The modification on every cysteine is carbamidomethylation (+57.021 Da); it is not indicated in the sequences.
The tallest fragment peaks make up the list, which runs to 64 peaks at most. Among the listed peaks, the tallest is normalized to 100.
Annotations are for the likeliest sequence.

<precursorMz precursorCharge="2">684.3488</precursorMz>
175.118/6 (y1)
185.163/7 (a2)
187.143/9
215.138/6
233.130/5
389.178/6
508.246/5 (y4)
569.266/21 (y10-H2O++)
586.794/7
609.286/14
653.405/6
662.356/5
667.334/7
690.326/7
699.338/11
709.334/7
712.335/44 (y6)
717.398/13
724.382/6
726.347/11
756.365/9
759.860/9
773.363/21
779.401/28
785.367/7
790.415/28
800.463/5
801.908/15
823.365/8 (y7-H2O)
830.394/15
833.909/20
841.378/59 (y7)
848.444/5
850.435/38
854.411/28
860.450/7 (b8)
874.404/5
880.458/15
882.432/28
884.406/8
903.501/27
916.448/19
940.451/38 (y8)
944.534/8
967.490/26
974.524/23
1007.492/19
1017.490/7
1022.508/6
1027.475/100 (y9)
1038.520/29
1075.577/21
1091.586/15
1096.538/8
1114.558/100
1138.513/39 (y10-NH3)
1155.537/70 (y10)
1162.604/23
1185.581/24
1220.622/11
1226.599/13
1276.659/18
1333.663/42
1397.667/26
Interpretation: LVQSVEGFEGFR, very strong, 99%
Modified residues: none | Chemical formula: C62H94N16O19 | Precursor error: -3.7 ppm | Explained intensity: 32% | Bonds covered: 7 of 11 | Source protein: Uncharacterized protein (PPAR00522_LOCUS21450, A0A7S0VSX0) | Protein positions: 376-387 | Order taken from the database: L1-V2, G7-F8, E9-F11

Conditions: The sample derives from Polytomella sp. SAG 198.80. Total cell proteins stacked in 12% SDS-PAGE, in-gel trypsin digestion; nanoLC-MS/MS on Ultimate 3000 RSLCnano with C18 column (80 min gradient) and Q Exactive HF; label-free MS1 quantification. Sample details: strain: SAG 198.80; material: cells; medium: HAP medium with acetate (1 gC/L); time: exponential growth phase. Proteins were cut into peptides with trypsin. What were the spectra measured on? Q Exactive HF.